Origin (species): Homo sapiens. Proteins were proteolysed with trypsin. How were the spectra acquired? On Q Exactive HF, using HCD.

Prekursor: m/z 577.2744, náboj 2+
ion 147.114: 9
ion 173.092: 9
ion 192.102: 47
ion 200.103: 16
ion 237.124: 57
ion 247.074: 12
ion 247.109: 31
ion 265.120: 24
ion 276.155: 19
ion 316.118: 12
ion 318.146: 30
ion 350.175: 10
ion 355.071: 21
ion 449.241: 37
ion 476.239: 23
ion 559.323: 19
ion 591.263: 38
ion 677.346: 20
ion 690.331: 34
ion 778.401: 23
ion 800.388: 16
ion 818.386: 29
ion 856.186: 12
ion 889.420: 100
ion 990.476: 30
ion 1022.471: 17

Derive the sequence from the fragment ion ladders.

The neutral mass is 1152.534 Da for the 2+ precursor at m/z 577.2744.

y series from the C-terminal end, starting value H2O + H+ (19.018):
y1 147.114: +128.096 = K
y2 276.155: +129.041 = E
y4 476.239: +200.084 = a mass that would fit A + E
y5 591.263: +115.024 = D
y6 690.331: +99.068 = V
y7 818.386: +128.055 = Q
y8 889.420: +71.034 = A
y9 990.476: +101.056 = T
Spacing between the final y ion and MH+: 163.07 = Y

These singly charged ions give only part of the sequence: YTAQVD[200.084]EK.

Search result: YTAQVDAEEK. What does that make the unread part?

The gap of 200.084 is AE, calculated 200.080.
Whole peptide: calculated 1152.530 Da, measured 1152.534.

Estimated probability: 99%
Fragment matches:
* 147.114 = y(1)
* 173.092 = internal TA
* 200.103 = internal AQ
* 237.124 = a(2)
* 247.109 = b(2)-H2O
* 265.120 = b(2)
* 276.155 = y(2)
* 318.146 = b(3)-H2O
* 476.239 = y(4)
* 591.263 = y(5)
* 690.331 = y(6)
* 800.388 = y(7)-H2O
* 818.386 = y(7)
* 889.420 = y(8)
* 990.476 = y(9)